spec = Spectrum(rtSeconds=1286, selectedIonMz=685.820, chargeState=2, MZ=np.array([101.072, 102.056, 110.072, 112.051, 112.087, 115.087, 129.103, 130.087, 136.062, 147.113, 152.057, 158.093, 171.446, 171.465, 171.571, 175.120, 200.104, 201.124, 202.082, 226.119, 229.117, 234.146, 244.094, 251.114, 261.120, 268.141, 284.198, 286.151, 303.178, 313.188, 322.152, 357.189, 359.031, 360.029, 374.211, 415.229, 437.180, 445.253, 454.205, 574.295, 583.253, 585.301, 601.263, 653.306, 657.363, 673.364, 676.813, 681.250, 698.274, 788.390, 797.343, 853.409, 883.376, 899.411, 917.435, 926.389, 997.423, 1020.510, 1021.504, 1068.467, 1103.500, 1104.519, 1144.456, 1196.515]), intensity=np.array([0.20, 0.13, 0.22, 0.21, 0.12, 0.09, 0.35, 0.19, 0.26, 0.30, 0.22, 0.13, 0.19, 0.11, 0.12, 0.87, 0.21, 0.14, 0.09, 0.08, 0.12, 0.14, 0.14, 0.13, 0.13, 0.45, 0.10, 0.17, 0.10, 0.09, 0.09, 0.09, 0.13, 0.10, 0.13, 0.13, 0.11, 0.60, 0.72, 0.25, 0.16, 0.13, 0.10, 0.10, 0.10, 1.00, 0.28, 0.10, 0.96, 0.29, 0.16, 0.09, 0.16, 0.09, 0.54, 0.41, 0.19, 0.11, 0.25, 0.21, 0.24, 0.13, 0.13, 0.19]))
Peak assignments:
y1 +R 175.120
y2 +Q 303.178
y3 +A 374.211
y4 +A 445.253
y5 +E 574.295
y6 +V 673.364
y7 +D 788.390
y8 +E 917.435
y10 +AD 1103.500
b2 +[-17.0265]-QR 268.141
b4 +AD 454.205
b5 +E 583.253
b6 +D 698.274
b7 +V 797.343
b8 +E 926.389
b9 +A 997.423
b10 +A 1068.467
b11 +Q 1196.515
y1-NH3 158.093
y2-NH3 286.151
y3-NH3 357.189
b2-NH3 251.114
b3-NH3 322.152
b4-NH3 437.180
b6-NH3 681.250
precursor-H2O++ 676.813
int(AQ) 200.104
int(VE-CO) 201.124
int(VE) 229.117
Q immonium 101.072
E immonium 102.056
R-NH3 immonium 112.087
Possible peptides:
1. [-17.0265]-QRADEDVEAAQR [very strong, 99%]
Elemental formula: C54H87N19O23
Protein match: Differentially expressed in FDCP 6 homolog (DEF6, Q9H4E7)
Residues: 520-531
Order not fixed by the main ion series: Q1-R2, A3-D4

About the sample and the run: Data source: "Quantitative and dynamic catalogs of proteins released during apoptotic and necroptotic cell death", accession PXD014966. Derived from Homo sapiens. Sample details: treatment: vehicle (DMSO); time: 7 h; method: label-free. The protease used was trypsin. The peptide ions were fragmented by HCD.